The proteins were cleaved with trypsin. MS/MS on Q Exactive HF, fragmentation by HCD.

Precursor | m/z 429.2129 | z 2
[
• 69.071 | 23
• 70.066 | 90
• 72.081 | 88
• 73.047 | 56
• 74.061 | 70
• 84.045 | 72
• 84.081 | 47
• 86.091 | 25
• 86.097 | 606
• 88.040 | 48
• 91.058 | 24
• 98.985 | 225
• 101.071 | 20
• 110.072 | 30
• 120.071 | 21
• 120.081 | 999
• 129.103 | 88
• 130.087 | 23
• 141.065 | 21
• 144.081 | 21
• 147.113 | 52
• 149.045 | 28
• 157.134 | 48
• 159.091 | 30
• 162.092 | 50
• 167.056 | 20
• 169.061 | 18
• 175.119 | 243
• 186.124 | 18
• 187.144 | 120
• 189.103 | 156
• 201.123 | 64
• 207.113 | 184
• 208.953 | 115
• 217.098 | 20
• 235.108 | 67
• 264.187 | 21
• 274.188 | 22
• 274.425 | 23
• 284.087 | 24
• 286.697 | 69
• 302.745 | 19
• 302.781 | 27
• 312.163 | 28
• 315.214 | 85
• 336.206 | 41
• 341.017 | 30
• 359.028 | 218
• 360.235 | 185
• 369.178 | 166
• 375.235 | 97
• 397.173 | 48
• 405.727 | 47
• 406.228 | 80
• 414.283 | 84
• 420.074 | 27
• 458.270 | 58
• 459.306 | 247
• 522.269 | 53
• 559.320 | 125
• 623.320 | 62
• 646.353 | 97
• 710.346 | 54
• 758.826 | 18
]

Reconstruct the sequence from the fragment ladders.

The precursor ion (m/z 429.2129, charge 2+) has a neutral mass of 856.411 Da.

y ladder from the C-terminus, baseline water + proton = 19.018:
y1 175.119: +156.101 = R
y2 274.188: +99.069 = V
y3 375.235: +101.047 = T
y4 522.269: +147.034 = M(+15.99)
y5 623.320: +101.051 = T
y6 710.346: +87.026 = S
Last y ion to whole peptide (MH+): 147.07 = F

FSTM[+15.9949]TVR is the matched peptide, and its calculated mass is 856.411 Da.

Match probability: 0.99
Fragment matches: 120.081 = F immonium | 175.119 = y1 | 207.113 = a2 | 559.320 = y5-CH4SO | 646.353 = y6-CH4SO | 375.235 = y3 | 72.081 = V immonium | 74.061 = T immonium | 235.108 = b2 | 623.320 = y5 | 458.270 = y4-CH4SO | 710.346 = y6 | 522.269 = y4 | 312.163 = y5++ | 274.188 = y2 | 217.098 = b2-H2O